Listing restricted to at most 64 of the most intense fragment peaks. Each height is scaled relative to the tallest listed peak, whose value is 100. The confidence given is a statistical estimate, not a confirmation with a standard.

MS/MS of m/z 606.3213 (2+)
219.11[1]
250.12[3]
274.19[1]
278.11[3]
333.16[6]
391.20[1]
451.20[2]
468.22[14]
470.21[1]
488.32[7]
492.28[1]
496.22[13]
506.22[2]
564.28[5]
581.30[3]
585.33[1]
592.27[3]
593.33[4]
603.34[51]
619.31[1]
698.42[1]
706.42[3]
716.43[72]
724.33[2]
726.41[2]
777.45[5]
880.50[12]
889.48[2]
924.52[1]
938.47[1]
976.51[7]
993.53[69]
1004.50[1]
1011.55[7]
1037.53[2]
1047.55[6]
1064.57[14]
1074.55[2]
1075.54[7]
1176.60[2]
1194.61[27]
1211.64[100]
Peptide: FANYIDK[hydroxyisobutyryl]VR (fairly high)
Calculated mass: 1210.6346 Da
Error: -5.4 ppm
Matched intensity: 81%
Bond coverage: 8 of 8
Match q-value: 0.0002
From protein: Vimentin (Vim, P20152)
Residues: 114-122
Species: Mus musculus
Assignments:
* 274.19 = y2
* 488.32 = y3
* 603.34 = y4
* 716.43 = y5
* 993.53 = y7
* 1064.57 = y8
* 219.11 = b2
* 333.16 = b3
* 496.22 = b4
* 724.33 = b6
* 938.47 = b7
* 1037.53 = b8
* 585.33 = y4-H2O
* 698.42 = y5-H2O
* 976.51 = y7-NH3
* 1047.55 = y8-NH3
* 592.27 = b5-NH3
* 468.22 = a4
* 1211.64 = prec
* 250.12 = NY-CO internal
* 278.11 = NY internal
* 391.20 = NYI internal
* 506.22 = NYID internal

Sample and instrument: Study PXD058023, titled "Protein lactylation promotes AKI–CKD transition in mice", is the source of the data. The sample is from Mus musculus. The proteins underwent trypsin digestion. MS instrument: timsTOF Pro. The peak lists were processed by MaxQuant, which moves fragments of known charge to their 1+ m/z.